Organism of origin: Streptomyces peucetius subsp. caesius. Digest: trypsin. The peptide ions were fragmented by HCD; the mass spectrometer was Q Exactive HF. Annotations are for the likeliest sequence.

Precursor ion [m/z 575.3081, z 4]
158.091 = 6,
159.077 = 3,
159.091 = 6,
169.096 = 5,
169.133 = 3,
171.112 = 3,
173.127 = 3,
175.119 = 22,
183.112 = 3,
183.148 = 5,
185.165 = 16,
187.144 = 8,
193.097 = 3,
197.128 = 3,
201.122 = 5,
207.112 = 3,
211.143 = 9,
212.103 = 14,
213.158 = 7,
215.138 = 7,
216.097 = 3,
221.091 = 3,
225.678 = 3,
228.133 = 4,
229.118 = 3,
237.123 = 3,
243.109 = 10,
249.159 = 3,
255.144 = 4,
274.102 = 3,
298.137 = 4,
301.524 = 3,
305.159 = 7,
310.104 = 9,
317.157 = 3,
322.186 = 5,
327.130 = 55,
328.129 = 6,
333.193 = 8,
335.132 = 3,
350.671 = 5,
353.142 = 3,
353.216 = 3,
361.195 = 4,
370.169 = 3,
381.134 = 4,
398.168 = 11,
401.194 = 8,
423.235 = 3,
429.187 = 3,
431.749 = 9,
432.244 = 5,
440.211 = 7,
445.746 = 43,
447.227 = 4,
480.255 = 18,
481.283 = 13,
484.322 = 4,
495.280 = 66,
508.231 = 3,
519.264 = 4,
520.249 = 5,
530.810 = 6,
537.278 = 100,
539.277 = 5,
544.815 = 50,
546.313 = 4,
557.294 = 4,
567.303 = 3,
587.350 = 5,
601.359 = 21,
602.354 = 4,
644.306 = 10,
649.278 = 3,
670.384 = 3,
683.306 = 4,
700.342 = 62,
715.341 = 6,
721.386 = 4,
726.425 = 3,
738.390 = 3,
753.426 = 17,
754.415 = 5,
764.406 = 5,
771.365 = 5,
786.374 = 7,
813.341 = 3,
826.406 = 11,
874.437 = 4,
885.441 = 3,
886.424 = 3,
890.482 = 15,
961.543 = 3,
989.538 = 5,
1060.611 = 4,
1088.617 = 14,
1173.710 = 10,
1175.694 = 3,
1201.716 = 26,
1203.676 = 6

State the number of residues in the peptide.
21 residues long.

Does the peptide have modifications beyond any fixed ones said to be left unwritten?
No reportable modification.

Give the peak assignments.
y(1) +R 175.119
y(2) +F 322.186
y(3) +T 423.235
y(4) +G 480.255
y(5) +G 537.278
y(6) +Y 700.342
y(6)++ 350.671
y(7) +A 771.365
b(2) +TL 215.138
b(4) +LR 484.322
b(7) +PGD 753.426
b(8) +H 890.482
b(8)++ 445.746
b(9) +V 989.538
b(9)++ 495.280
b(10) +V 1088.617
b(10)++ 544.815
b(11) +I 1201.716
b(11)++ 601.359
b(14)++ +PND 764.406
y(1)-NH3 158.091
y(2)-NH3 305.159
y(5)-H2O 519.264
y(5)-NH3 520.249
y(6)-NH3 683.306
b(2)-H2O 197.128
a(2) 187.144
a(11) 1173.710
internal GT 159.077
internal IP-CO 183.148
internal VI-CO 185.165
internal YG-CO 193.097
internal IP 211.143
internal PN 212.103
internal VI 213.158
internal GGT 216.097
internal YG 221.091
internal PND 327.130
internal PNDA 398.168
internal IPND 440.211

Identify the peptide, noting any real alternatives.
TLLRPGDHVVIPNDAYGGTFR [99%]

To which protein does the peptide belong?
Cystathionine gamma-synthase (OGH68_23175, A0ABY6ID04), residues 92 to 112.

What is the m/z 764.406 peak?
At m/z 764.406 the ion is b(14)++, which denotes the first 14 residues (TLLRPGDHVVIPND), charge 2+.

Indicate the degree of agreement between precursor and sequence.
The m/z should be 575.3052 in theory, so the error is +5.1 ppm.

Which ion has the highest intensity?
m/z 537.278 corresponds to y(5), i.e. the last 5 residues (GGTFR), charge 1+.